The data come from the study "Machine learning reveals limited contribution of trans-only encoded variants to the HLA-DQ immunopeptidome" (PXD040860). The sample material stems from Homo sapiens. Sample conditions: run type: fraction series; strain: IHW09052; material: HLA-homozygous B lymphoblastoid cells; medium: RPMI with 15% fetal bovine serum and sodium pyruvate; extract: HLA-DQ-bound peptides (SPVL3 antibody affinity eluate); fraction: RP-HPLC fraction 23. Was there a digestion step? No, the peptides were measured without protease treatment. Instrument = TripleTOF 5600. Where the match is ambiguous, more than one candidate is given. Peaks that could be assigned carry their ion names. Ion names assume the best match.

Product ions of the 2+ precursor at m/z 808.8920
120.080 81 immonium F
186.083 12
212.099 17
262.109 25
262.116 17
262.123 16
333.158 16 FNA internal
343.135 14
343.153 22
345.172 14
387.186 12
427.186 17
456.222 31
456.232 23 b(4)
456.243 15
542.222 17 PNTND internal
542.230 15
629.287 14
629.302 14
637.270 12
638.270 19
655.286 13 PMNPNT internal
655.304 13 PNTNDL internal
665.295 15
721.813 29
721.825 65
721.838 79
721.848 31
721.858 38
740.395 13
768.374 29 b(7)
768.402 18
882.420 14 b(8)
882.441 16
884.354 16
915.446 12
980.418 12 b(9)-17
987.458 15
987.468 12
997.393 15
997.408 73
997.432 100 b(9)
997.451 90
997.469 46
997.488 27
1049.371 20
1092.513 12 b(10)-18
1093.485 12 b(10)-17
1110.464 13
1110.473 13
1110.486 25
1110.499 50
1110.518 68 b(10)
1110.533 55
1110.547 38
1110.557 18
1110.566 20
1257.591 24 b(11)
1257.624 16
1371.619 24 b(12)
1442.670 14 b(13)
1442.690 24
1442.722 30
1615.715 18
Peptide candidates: {"IPMNPNTNDLFNAVG": "98%"}
Modified residues: none
Formula: C70H109N19O23S
Theoretical neutral mass: 1615.7664 Da
Precursor mass error: +1.9 ppm
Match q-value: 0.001
Protein match: Plastin-2 (LCP1, P13796)
Location: 144-158
Species: Homo sapiens
Order taken from the database: I1-N4, P5-T7, V14-G15